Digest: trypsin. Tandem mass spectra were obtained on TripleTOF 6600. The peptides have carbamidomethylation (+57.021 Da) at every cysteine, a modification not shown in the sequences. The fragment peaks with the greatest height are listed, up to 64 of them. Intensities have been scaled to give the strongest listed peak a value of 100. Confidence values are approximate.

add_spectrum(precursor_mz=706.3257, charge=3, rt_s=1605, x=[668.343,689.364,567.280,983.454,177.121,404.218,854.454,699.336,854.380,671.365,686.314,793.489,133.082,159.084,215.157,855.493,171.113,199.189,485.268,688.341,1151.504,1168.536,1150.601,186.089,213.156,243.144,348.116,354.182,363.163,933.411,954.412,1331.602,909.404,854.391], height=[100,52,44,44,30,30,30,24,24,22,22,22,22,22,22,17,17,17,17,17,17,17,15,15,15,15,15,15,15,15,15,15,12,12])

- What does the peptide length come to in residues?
  It contains 18 residues.

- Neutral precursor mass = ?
  Mass (neutral) 2115.955 Da, computed as (m/z − 1.00728) × 3.

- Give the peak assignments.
  404.22 y3, 567.28 y4, 668.34 y5, 854.39 y6, 983.45 y7, 1168.54 y9, 1331.60 y10, 171.11 b2, 699.34 b7, 1151.50 y9-NH3

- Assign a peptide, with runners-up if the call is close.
  AVNDLADSYGQEWTYTQR
Match confidence: confident

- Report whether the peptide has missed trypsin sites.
  There are none.